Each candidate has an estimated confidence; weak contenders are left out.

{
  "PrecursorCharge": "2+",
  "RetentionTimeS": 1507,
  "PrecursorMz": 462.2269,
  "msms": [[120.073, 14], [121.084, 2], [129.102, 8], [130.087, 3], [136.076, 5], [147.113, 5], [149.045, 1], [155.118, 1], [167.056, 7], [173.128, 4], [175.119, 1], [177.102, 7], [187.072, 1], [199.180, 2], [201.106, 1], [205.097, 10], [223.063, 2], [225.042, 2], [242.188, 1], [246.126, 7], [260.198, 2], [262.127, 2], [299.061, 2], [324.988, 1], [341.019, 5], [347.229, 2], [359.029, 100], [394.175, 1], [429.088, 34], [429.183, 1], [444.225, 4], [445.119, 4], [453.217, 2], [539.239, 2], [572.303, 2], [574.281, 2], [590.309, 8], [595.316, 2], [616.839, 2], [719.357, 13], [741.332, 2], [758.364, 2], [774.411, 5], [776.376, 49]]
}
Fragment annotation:
| m/z | ion |
|---|---|
| 776.38 | y7 |
| 719.36 | y6 |
| 205.10 | b2 |
| 590.31 | y5 |
| 129.10 | y1-H2O |
| 177.10 | a2 |
| 147.11 | y1 |
| 130.09 | y1-NH3 |
| 758.36 | y7-H2O |
| 347.23 | y3 |
| 260.20 | y2 |
| 572.30 | y5-H2O |
| 453.22 | p-H2O++ |
| 242.19 | y2-H2O |
Interpretation: FGEENSLK, 0.99
Mods: none
Elemental formula: C40H62N10O15
Explained intensity: 34%
Cleavages seen: 6 of 7
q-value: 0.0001
From protein: Surface protein P113 (P113, Q8ILP3)
Protein positions: 31-38
Taxon: Plasmodium falciparum
Residues whose order the peaks leave open: E4-N5

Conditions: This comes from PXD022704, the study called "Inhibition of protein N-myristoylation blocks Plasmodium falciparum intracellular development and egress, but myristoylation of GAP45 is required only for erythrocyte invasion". Sampled organism(s): Plasmodium falciparum 3D7. The sample: strain: 3D7; material: schizont-stage parasites (saponin-lysed infected erythrocytes); treatment: vehicle (DMSO); time: 11 hours labelling, 34 to 45 hours post-invasion; medium: RPMI 1640 with Albumax II; extract: YnMyr-labelled proteins, neutravidin enriched. Peptides were generated by digestion with trypsin. Measurements were performed with Q Exactive as the instrument.